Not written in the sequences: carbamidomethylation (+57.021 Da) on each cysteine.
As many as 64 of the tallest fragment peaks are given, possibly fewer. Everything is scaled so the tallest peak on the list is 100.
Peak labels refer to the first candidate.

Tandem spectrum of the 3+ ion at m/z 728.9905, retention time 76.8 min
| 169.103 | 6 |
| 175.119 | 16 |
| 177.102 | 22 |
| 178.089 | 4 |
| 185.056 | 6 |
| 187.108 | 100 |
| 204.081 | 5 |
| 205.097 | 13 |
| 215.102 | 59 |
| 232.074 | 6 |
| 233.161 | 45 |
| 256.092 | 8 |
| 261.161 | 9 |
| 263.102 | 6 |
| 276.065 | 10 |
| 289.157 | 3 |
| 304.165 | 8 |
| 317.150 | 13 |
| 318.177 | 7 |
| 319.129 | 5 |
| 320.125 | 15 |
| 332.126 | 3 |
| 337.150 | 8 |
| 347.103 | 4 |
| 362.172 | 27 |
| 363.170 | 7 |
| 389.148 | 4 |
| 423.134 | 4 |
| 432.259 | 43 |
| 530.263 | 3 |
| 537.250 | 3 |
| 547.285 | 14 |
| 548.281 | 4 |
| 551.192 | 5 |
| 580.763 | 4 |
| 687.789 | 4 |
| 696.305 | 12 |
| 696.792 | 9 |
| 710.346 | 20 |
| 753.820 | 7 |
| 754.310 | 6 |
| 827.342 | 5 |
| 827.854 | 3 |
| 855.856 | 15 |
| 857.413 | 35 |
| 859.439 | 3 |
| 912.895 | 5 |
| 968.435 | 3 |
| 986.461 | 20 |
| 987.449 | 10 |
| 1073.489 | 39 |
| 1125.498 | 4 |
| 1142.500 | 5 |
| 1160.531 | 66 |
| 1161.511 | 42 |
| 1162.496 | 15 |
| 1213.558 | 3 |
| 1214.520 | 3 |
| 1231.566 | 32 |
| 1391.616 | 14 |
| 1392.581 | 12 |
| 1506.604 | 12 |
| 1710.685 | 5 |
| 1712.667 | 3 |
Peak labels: y1 = 175.119, y2 = 304.165, y3 = 432.259, y4 = 547.285, y5 = 710.346, y6 = 857.413, y7 = 986.461, y8 = 1073.489, y8 2+ = 537.250, y9 = 1160.531, y9 2+ = 580.763, y10 = 1231.566, y11 = 1391.616, y11 2+ = 696.305, y12 = 1506.604, y12 2+ = 753.820, y13 2+ = 827.342, y14 = 1710.685, y14 2+ = 855.856, b2 = 215.102, b3 = 362.172, y4-NH3 = 530.263, y7-H2O = 968.435, y9-H2O = 1142.500, y10-H2O = 1213.558, y10-NH3 = 1214.520, y11-NH3 2+ = 687.789, a2 = 187.108, int(GF-CO) = 177.102, int(CA-CO) = 204.081, int(GF) = 205.097, int(CA) = 232.074, int(FL) = 261.161, int(FD) = 263.102, int(DC) = 276.065, int(GFD) = 320.125, int(DCA) = 347.103, int(FDC) = 423.134
Ranked matches:
  DVFLGFDCASSEFYDKER - possible
  DVFIGFDCASSEFYDKER - possible
Observed mass: 2183.950 Da

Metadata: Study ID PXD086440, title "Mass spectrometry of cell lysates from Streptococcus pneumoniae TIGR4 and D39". Species listed for the study: Streptococcus pneumoniae TIGR4 and Streptococcus pneumoniae D39. Experimental condition: strain: TIGR4; genotype: wild type; material: cell lysate; extract: size-exclusion fractions 4-5, >10 kDa, SDS-PAGE band. Peptides were produced with trypsin as the protease. Spectrometer: Q Exactive HF.